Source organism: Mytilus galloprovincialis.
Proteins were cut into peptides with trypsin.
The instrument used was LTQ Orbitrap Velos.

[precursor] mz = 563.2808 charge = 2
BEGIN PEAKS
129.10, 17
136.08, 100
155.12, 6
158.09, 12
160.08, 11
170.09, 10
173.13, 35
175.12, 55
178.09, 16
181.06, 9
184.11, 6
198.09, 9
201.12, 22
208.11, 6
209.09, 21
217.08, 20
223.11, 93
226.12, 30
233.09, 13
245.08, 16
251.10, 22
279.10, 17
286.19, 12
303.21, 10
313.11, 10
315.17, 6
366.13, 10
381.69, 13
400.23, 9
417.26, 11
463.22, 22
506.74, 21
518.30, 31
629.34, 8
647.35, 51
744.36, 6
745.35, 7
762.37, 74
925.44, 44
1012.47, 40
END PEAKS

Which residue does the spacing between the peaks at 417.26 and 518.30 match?
Here the gap is 101.04, a match for threonine (T) with its residue mass of 101.05.

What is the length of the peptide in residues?
The peptide has 9 residues.

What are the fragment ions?
| m/z | ion |
|---|---|
| 136.08 | imm Y |
| 223.11 | internal-SY-28 |
| 762.37 | y6 |
| 175.12 | y1 |
| 647.35 | y5 |
| 925.44 | y7 |
| 1012.47 | y8 |
| 173.13 | a2 |
| 518.30 | y4 |
| 251.10 | internal-SY |
| 201.12 | b2 |
| 463.22 | y7^2 |
| 506.74 | y8^2 |
| 217.08 | internal-DE-28 |
| 279.10 | internal-YD |
| 245.08 | internal-DE |
| 233.09 | internal-SY-18 |
| 381.69 | y6^2 |
| 286.19 | y2-17 |
| 158.09 | y1-17 |
| 417.26 | y3 |
| 303.21 | y2 |
| 366.13 | internal-SYD |
| 400.23 | y3-17 |
| 629.34 | y5-18 |
| 745.35 | y6-17 |
| 315.17 | y5-18^2 |
| 744.36 | y6-18 |

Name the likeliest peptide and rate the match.
LSYDETNKR - high, 99%

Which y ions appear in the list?
y1, y2, y3, y4, y5, y6, y7 and y8.

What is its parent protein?
Mammalian ependymin-related protein 1 (MGAL_10B084585, A0A8B6DZK4), residues 47 to 55 (other genes whose proteins hold it: 1).

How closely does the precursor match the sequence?
A theoretical m/z of 563.2804 puts the error at +0.8 ppm.